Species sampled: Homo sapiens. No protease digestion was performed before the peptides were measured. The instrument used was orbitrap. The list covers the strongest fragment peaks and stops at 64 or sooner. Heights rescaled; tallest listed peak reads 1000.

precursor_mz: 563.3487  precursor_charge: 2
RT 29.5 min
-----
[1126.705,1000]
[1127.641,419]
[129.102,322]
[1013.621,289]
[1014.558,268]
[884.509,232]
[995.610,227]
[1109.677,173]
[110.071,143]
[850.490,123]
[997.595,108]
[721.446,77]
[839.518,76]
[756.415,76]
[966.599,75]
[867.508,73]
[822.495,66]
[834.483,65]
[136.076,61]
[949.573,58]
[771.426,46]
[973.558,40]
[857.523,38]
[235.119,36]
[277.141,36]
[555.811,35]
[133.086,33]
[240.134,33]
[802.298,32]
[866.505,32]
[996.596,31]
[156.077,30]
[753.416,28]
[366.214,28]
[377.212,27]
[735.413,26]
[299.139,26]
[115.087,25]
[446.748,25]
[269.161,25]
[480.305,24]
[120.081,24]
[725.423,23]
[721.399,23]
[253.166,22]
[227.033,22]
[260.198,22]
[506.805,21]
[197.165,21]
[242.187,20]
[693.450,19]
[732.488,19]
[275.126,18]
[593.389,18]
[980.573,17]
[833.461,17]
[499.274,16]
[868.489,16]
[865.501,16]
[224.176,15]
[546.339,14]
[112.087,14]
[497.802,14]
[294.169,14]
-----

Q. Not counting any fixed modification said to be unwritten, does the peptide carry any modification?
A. No.

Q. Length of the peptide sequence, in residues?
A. 9 residues in total.

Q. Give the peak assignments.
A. [(269.161, "y2 +HL"), (366.214, "y3 +P"), (756.415, "y6 +ARY"), (884.509, "y7 +K"), (997.595, "y8 +L"), (242.187, "b2 +KL"), (497.802, "b8++"), (980.573, "y8-NH3"), (224.176, "b2-H2O"), (839.518, "b7-H2O"), (110.071, "H immonium"), (112.087, "R-NH3 immonium"), (136.076, "Y immonium")]

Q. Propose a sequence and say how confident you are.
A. KLKARYPHL (confident)